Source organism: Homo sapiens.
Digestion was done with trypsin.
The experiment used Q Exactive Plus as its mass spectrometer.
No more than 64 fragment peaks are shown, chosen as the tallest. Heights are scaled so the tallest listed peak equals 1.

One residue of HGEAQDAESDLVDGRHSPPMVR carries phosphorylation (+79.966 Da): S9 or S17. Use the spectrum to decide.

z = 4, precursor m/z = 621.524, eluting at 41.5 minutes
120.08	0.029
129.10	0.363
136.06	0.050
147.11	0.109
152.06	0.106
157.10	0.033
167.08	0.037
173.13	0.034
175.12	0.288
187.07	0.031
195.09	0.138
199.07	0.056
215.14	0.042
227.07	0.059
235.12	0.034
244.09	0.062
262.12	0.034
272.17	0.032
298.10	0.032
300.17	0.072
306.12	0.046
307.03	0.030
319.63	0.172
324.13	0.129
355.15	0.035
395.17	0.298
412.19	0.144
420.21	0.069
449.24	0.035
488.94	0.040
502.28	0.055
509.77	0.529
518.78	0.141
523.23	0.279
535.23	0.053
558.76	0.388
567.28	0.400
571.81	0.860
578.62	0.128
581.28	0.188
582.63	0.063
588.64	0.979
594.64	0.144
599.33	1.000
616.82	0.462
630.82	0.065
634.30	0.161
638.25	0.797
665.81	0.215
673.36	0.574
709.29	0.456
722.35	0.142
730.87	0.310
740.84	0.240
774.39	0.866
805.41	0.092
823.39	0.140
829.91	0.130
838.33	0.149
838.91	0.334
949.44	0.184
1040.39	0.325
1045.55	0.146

Modified at S17: HGEAQDAESDLVDGRHS(+79.97)PPMVR. On the basis of y9++ at 558.76, y11++ at 665.81 and b10 at 1040.39, the site that fits is S17, not S9.

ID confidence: 0.99
Marked peaks: 175.12 [y1], 187.07 [int. GE], 195.09 [b2], 244.09 [int. QD], 262.12 [b5++], 300.17 [y5++], 306.12 [b3-H2O], 319.63 [b6++], 324.13 [b3], 355.15 [b7++], 395.17 [b4], 502.28 [y4], 509.77 [y9-H3PO4++], 523.23 [b5], 558.76 [y9++], 567.28 [y10-H3PO4++], 599.33 [y5], 616.82 [y11-H3PO4++], 638.25 [b6], 665.81 [y11++], 673.36 [y12-H3PO4++], 709.29 [b7], 722.35 [y12++], 730.87 [y13-H3PO4++], 774.39 [y14-H3PO4++], 805.41 [y7-H3PO4], 838.33 [b8], 838.91 [y15-H3PO4++], 1040.39 [b10]